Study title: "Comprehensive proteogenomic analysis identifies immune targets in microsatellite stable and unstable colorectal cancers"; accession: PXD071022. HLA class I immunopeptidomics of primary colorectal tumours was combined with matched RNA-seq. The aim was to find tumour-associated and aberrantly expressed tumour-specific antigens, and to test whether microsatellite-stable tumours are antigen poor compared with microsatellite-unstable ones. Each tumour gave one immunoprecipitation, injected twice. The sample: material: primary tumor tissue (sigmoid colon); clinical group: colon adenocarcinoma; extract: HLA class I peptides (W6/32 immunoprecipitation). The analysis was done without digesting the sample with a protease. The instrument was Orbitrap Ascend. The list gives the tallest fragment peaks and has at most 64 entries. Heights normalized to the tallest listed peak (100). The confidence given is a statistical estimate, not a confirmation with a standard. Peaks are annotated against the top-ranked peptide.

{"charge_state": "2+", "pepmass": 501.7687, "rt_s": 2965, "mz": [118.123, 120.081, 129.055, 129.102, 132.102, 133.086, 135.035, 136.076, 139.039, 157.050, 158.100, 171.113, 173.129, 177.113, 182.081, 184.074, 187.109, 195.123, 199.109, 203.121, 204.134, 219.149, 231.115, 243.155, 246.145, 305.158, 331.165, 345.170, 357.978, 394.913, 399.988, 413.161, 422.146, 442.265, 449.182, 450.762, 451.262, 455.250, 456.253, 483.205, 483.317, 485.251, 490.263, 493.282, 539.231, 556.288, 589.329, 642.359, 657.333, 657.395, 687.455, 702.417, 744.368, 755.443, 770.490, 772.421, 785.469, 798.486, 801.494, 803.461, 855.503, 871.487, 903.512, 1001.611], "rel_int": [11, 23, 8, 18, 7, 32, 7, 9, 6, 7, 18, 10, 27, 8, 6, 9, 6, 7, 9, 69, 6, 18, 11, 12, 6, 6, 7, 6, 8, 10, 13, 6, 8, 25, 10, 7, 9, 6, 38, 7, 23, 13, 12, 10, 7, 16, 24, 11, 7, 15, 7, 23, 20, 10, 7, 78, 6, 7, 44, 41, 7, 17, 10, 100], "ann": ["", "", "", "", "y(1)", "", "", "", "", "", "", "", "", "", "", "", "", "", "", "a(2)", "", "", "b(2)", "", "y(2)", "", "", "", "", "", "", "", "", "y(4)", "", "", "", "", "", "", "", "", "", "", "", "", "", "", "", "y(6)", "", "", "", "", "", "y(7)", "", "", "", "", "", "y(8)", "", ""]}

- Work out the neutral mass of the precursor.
  The neutral mass is 1001.523 Da, from (m/z − 1.00728) × 2.

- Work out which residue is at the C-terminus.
  L/I = leucine or isoleucine.

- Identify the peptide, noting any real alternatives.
  MVDSKPVNL
Match confidence: near certain, 99%
Likely interfering peptide: EESTAFRY, charge 2, m/z 501.73; its peaks: y(1) 182.081, y(3) 485.251, y(4) 556.288, y(5) 657.333, y(6) 744.368